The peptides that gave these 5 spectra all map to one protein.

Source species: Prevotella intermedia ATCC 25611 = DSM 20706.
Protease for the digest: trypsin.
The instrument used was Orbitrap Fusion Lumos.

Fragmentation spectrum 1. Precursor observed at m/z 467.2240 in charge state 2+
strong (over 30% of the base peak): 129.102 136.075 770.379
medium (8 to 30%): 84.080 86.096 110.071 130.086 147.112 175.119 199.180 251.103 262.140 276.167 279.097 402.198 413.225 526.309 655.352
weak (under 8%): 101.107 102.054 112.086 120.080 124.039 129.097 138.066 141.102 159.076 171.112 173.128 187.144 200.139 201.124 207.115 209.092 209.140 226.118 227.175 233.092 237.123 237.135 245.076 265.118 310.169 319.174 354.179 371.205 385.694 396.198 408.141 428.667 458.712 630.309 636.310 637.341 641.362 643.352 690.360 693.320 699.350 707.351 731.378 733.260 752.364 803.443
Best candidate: YDELHTR 0.99
Ions assigned:
| m/z | ion |
|---|---|
| 86.096 | imm L/I |
| 102.054 | imm E |
| 110.071 | imm H |
| 112.086 | imm R-17 |
| 136.075 | imm Y |
| 175.119 | y1 |
| 245.076 | internal DE |
| 251.103 | a2 |
| 276.167 | y2 |
| 279.097 | b2 |
| 319.174 | y5-18^2 |
| 385.694 | y6^2 |
| 396.198 | y3-17 |
| 408.141 | b3 |
| 413.225 | y3 |
| 458.712 | prec-17^2 |
| 526.309 | y4 |
| 637.341 | y5-18 |
| 655.352 | y5 |
| 752.364 | y6-18 |
| 770.379 | y6 |

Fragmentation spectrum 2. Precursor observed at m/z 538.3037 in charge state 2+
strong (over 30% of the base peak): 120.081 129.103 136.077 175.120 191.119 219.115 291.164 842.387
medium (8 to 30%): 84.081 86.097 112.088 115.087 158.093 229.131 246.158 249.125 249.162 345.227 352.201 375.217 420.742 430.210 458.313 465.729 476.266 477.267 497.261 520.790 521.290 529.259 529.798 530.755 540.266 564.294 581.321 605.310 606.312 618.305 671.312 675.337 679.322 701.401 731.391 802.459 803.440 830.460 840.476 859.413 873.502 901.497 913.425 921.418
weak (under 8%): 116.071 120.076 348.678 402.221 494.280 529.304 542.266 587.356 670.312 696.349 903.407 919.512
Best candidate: AFRNEIVAR 0.99
Ions assigned:
| m/z | ion |
|---|---|
| 86.097 | imm L/I |
| 112.088 | imm R-17 |
| 120.081 | imm F |
| 158.093 | y1-17 |
| 175.120 | y1 |
| 191.119 | a2 |
| 219.115 | b2 |
| 229.131 | y2-17 |
| 246.158 | y2 |
| 345.227 | y3 |
| 375.217 | b3 |
| 420.742 | y7-17^2 |
| 458.313 | y4 |
| 494.280 | y8-17^2 |
| 529.304 | prec-18^2 |
| 529.798 | prec-17^2 |
| 587.356 | y5 |
| 618.305 | b5 |
| 701.401 | y6 |
| 731.391 | b6 |
| 802.459 | a7 |
| 830.460 | b7 |
| 840.476 | y7-17 |
| 873.502 | a8 |
| 901.497 | b8 |
Further peaks fit a co-eluting peptide: FAYDSYRR, charge 2, m/z 539.26; its peaks: y4 581.321, y5 696.349, y6 859.413, b7 903.407

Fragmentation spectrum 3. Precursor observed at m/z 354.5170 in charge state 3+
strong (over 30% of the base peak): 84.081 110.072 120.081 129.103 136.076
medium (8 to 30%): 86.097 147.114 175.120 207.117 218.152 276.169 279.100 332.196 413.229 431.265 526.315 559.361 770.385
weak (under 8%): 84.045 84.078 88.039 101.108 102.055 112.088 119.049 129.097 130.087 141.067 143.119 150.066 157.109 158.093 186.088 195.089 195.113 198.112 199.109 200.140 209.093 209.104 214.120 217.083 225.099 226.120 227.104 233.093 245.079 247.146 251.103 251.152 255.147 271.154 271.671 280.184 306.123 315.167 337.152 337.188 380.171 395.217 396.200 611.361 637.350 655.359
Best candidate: KYDELHTR 0.99
Ions assigned:
| m/z | ion |
|---|---|
| 84.045 | imm E-18 |
| 84.081 | imm K-17 |
| 86.097 | imm L/I |
| 88.039 | imm D |
| 101.108 | a1 |
| 102.055 | imm E |
| 110.072 | imm H |
| 112.088 | imm R-17 |
| 136.076 | imm Y |
| 157.109 | y1-18 |
| 158.093 | y1-17 |
| 175.120 | y1 |
| 198.112 | y3-18^2 |
| 207.117 | y3^2 |
| 255.147 | y4-17^2 |
| 276.169 | y2 |
| 395.217 | y3-18 |
| 396.200 | y3-17 |
| 413.229 | y3 |
| 526.315 | y4 |
| 637.350 | y5-18 |
| 655.359 | y5 |
| 770.385 | y6 |

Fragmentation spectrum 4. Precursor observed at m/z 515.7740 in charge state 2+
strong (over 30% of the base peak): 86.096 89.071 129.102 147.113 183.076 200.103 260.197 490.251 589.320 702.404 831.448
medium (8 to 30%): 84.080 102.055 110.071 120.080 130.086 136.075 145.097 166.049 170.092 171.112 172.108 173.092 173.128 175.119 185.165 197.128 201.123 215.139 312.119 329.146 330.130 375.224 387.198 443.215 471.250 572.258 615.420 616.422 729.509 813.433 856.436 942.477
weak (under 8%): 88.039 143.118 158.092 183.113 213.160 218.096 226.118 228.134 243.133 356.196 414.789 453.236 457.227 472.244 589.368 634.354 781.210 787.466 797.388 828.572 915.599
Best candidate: AQEIVDDLK 0.99
Ions assigned:
| m/z | ion |
|---|---|
| 84.080 | imm K-17 |
| 86.096 | imm L/I |
| 88.039 | imm D |
| 102.055 | imm E |
| 129.102 | y1-18 |
| 130.086 | y1-17 |
| 147.113 | y1 |
| 172.108 | a2 |
| 183.076 | b2-17 |
| 185.165 | internal IV-28 |
| 200.103 | b2 |
| 213.160 | internal IV |
| 215.139 | internal EI-28 |
| 243.133 | internal EI |
| 260.197 | y2 |
| 312.119 | b3-17 |
| 329.146 | b3 |
| 330.130 | internal VDD |
| 375.224 | y3 |
| 443.215 | internal IVDD |
| 457.227 | internal EIVD |
| 471.250 | y8-18^2 |
| 472.244 | y4-18 |
| 490.251 | y4 |
| 589.320 | y5 |
| 702.404 | y6 |
| 813.433 | y7-18 |
| 831.448 | y7 |
| 942.477 | y8-17 |

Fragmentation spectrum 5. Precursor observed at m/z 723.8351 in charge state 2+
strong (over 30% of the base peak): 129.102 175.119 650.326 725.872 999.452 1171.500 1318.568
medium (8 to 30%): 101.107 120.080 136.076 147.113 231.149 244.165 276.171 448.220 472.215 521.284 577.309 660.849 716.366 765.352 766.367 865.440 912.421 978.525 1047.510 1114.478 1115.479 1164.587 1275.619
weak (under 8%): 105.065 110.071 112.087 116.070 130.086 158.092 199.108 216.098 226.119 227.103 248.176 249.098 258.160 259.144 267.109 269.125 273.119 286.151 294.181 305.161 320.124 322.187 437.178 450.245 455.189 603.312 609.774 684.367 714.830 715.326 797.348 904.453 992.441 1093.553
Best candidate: KFGDSFDEAQFR 0.99
Ions assigned:
| m/z | ion |
|---|---|
| 101.107 | a1 |
| 112.087 | imm R-17 |
| 120.080 | imm F |
| 158.092 | y1-17 |
| 175.119 | y1 |
| 248.176 | a2 |
| 258.160 | b2-18 |
| 259.144 | b2-17 |
| 276.171 | b2 |
| 305.161 | y2-17 |
| 320.124 | internal FGD |
| 322.187 | y2 |
| 448.220 | b4 |
| 450.245 | y3 |
| 455.189 | b8-17^2 |
| 521.284 | y4 |
| 650.326 | y5 |
| 714.830 | prec-18^2 |
| 715.326 | prec-17^2 |
| 765.352 | y6 |
| 797.348 | b7 |
| 912.421 | y7 |
| 999.452 | y8 |
| 1114.478 | y9 |
| 1115.479 | y9 13C |
| 1171.500 | y10 |
| 1318.568 | y11 |

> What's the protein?
Glycine--tRNA ligase (glyQS, A0A2G8IB27).

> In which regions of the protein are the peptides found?
KFGDSFDEAQFR (126-137), KYDELHTR (149-156), YDELHTR (150-156), AFRNEIVAR (247-255), AQEIVDDLK (428-436).

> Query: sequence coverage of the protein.
38 of 516 residues (7%).